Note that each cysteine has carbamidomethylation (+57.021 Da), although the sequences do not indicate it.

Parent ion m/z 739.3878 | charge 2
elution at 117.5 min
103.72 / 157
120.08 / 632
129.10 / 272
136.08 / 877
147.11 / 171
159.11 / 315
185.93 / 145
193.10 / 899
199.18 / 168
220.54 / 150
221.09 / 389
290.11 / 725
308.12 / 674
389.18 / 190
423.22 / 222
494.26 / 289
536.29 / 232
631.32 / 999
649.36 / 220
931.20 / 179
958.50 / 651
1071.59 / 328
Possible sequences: {"GYSVLDVIHAFEK": "confident, 99%"}
PTMs: none; Molecular formula: C69H104N16O20; Calculated monoisotopic mass: 1476.7613 Da; Precursor mass error: -0.2 ppm; Intensity explained: 85%; Cleavages seen: 8 of 12; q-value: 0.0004; Observed mass: 1476.761 Da; Residues whose order the peaks leave open: G1-Y2, D6-I8, F11-E12
Explained peaks:
| m/z | ion |
|---|---|
| 147.11 | y1 |
| 423.22 | y3 |
| 494.26 | y4 |
| 631.32 | y5 |
| 958.50 | y8 |
| 1071.59 | y9 |
| 536.29 | y9^2+ |
| 221.09 | b2 |
| 308.12 | b3 |
| 129.10 | y1-H2O |
| 290.11 | b3-H2O |
| 389.18 | b4-H2O |
| 193.10 | a2 |
| 120.08 | Imm-F |
| 136.08 | Imm-Y |

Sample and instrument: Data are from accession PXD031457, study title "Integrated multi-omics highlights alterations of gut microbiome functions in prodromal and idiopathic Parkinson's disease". Multi-omics study (metagenomics, metatranscriptomics, metabolomics and metaproteomics) of fecal microbiomes from people with Parkinson's disease, people with idiopathic REM sleep behaviour disorder (a prodrome of Parkinson's disease) and healthy controls. These runs are label-free metaproteomics of stool samples, aimed at functional differences of the gut microbiome between the groups. Sample details: organism: human gut metagenome; material: feces. Proteins were digested with trypsin. Recorded on Q Exactive HF.